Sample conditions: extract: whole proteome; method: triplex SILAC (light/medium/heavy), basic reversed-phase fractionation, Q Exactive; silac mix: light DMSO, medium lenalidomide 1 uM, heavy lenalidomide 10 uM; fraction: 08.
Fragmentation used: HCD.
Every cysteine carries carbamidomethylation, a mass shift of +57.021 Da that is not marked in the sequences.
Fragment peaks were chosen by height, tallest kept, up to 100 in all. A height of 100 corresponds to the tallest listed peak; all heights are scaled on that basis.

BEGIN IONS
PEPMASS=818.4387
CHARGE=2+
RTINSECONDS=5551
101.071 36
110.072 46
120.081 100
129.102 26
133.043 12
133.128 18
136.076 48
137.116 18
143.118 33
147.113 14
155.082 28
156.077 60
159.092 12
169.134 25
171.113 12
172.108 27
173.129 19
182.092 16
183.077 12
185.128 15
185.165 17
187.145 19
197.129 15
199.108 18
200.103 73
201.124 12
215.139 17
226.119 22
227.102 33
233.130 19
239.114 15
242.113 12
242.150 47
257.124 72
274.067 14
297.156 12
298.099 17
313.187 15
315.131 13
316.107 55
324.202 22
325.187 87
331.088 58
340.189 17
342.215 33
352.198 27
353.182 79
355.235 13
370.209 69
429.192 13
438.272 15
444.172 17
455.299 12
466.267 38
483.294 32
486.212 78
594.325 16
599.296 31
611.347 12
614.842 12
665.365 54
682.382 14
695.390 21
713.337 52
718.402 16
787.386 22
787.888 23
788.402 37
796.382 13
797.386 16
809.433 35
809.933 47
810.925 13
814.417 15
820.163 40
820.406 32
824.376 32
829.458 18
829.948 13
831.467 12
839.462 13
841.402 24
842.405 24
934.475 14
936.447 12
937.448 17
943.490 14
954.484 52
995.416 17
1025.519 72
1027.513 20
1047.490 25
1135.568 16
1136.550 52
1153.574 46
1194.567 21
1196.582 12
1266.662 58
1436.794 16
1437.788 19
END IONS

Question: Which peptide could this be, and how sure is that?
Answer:
#1 QAGIIQALQNLGLCH, probability 0.99

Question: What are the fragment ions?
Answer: 101.07 -> a1, 110.07 -> imm. H, 133.04 -> imm. C(cam), 143.12 -> GI-CO internal, 156.08 -> y1, 171.11 -> GI internal, 172.11 -> a2, 182.09 -> b2-H2O, 183.08 -> b2-NH3, 185.13 -> AL internal, 200.10 -> b2, 239.11 -> b3-H2O, 242.15 -> IQ internal, 257.12 -> b3, 298.10 -> y2-H2O, 313.19 -> IQA internal, 316.11 -> y2, 342.22 -> a4, 352.20 -> b4-H2O, 353.18 -> b4-NH3, 355.24 -> IIQ internal, 370.21 -> b4, 429.19 -> y3, 455.30 -> a5, 466.27 -> b5-NH3, 483.29 -> b5, 486.21 -> y4, 594.33 -> b6-NH3, 599.30 -> y5, 611.35 -> b6, 665.37 -> b7-NH3, 682.38 -> b7, 713.34 -> y6, 809.43 -> prec-H2O++, 809.93 -> prec-H2O++ M+1, 824.38 -> y7-NH3, 841.40 -> y7, 842.41 -> y7 M+1, 937.45 -> y8-NH3, 954.48 -> y8, 1025.52 -> y9, 1136.55 -> y10-NH3, 1153.57 -> y10, 1266.66 -> y11

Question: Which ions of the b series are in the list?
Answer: b2, b3, b4, b5, b6 and b7.

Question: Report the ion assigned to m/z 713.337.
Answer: Ion: y6. m/z: 713.337. Corresponds to the last 6 residues (NLGLCH), charge 1+.